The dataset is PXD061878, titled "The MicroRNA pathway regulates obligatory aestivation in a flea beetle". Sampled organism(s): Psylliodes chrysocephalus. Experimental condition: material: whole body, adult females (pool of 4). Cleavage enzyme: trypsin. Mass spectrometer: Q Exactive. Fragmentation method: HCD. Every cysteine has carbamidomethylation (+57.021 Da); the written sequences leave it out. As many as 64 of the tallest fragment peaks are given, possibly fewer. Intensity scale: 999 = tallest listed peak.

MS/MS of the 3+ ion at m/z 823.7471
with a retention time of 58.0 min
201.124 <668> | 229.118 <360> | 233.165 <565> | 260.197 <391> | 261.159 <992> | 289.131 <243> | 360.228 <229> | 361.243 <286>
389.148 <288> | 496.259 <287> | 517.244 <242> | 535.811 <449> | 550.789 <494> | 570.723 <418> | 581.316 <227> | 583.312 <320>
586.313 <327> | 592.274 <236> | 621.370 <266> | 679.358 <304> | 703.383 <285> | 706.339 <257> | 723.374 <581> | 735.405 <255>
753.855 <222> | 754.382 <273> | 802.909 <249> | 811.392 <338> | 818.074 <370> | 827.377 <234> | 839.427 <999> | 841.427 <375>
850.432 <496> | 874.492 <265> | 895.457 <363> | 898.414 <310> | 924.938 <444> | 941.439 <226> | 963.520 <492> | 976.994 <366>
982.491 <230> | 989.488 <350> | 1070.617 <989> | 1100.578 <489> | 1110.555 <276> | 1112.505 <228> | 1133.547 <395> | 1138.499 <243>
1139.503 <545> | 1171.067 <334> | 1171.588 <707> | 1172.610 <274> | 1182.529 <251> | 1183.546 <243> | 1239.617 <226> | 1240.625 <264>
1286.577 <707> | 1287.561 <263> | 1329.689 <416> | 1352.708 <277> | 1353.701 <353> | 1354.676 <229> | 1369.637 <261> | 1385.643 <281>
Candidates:
1. KCDIYFAVDSVAHIDNPYTLK, probability 90%
PTMs: only the fixed ones
Elemental formula: C112H169N27O34S
Theoretical neutral mass: 2468.2046 Da
Error: +6.0 ppm
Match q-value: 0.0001
Source protein: Fe2OG dioxygenase domain-containing protein (PSYICH_LOCUS13882, A0A9P0GJZ7)
Residues: 377-397
Observed mass: 2468.219 Da
Residues whose order the peaks leave open: D3-I4, V8-D9, S10-V11, P17-Y18, L20-K21
Explained peaks: y2 260.197, y3 361.243, y5 621.370, y6 735.405, y7 850.432, y8 963.520, y9 1100.578, y9^2 550.789, y10 1171.588, y10^2 586.313, y12^2 679.358, y16^2 895.457, y17^2 976.994, y20^2 1171.067, b2 289.131, b4 517.244, b6 827.377, b7 898.414, b9 1112.505, b12 1369.637, b13^2 753.855, b16^2 924.938, b10-17 1182.529, precursor-17^3 818.074, internal CDI 389.148